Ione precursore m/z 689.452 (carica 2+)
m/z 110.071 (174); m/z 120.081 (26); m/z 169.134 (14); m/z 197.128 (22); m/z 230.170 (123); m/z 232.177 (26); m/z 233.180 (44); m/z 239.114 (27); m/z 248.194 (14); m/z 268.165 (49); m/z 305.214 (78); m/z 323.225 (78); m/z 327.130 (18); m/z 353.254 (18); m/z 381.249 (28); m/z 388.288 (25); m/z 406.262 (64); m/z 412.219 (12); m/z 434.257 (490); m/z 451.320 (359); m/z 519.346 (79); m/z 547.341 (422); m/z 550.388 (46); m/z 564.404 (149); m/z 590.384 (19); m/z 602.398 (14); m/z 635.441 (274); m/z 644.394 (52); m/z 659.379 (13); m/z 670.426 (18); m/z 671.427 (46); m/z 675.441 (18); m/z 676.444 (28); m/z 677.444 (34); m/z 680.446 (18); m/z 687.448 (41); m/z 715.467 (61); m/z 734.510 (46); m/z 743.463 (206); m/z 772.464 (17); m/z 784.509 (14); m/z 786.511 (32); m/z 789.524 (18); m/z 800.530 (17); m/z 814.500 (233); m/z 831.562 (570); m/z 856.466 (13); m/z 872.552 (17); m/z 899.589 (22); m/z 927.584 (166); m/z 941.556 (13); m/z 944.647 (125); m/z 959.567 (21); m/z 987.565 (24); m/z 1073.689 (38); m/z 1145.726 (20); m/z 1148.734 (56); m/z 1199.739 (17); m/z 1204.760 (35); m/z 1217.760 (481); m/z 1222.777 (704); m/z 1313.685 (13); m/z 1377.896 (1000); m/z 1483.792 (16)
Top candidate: (tmtpro)-ELPVAIK(tmtpro) (more likely than not, 70%); alternatively (tmtpro)-EIPVAIK(tmtpro) (less likely, 25%)
Mass alone cannot separate the I and L versions.
Assigned peaks under the best match: 169.134 internal-PV-CO; 197.128 internal-PV; 268.165 internal-PVA; 305.214 tag ion; 381.249 internal-LPVA; 406.262 a1; 434.257 b1; 451.320 y1; 519.346 a2; 547.341 b2; 564.404 y2; 635.441 y3; 644.394 b3; 680.446 precursor-H2O^2; 715.467 a4; 734.510 y4; 743.463 b4; 814.500 b5; 831.562 y5; 899.589 a6; 927.584 b6; 944.647 y6; 1377.896 precursor
Probable co-eluting peptide: (tmtpro)-HTVTMIPGDGIGPELMLHVK(tmtpro)/4 at m/z 689.14, with 550.388 y2; 687.448 y3; 800.530 y4; 987.565 b6; 1313.685 b10; 1483.792 b12

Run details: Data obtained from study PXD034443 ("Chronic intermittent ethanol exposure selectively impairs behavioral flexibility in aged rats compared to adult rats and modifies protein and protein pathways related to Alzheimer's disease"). The biological material was derived from Rattus norvegicus. Hippocampus homogenized in 8 M urea/HEPES by sonication, reduced with TCEP, alkylated with iodoacetamide, trypsin digested; TMTpro labelled, fractionated, phosphopeptides enriched for phospho runs; analysed on Q Exactive HF. Sample details: material: hippocampus; time: young adult (8 weeks old at start); tmt mix: ethanol gavage and water gavage rats; fraction: 9. The protein sample was treated with trypsin for digestion. Instrument for these spectra: Q Exactive HF.